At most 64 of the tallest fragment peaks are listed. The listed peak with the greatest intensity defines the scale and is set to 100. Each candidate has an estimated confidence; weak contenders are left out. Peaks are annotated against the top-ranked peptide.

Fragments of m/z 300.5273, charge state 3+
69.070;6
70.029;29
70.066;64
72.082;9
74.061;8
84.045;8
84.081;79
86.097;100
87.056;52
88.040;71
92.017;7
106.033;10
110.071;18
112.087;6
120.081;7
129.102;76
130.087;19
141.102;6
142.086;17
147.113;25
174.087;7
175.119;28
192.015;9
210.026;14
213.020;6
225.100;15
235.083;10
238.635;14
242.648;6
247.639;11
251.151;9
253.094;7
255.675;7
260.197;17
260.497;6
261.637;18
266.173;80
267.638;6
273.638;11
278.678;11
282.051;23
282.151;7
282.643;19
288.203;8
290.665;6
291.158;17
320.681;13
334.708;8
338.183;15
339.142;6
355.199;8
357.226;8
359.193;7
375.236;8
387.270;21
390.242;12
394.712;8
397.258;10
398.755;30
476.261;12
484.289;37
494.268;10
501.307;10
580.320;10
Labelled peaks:
m/z 74.061: y1++
m/z 84.081: imm. K-NH3
m/z 86.097: imm. L/I
m/z 110.071: imm. H
m/z 129.102: y1-H2O
m/z 130.087: y1-NH3
m/z 147.113: y1
m/z 255.675: y4++
m/z 260.197: y2
m/z 390.242: b3
Best match: ILYHIIK
Probability correct: 35%
Observed mass: 898.560 Da

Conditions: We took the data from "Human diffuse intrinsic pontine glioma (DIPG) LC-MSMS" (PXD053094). This one is from Homo sapiens. Enzyme used for proteolysis: trypsin. Spectra were recorded on Q Exactive HF using HCD fragmentation.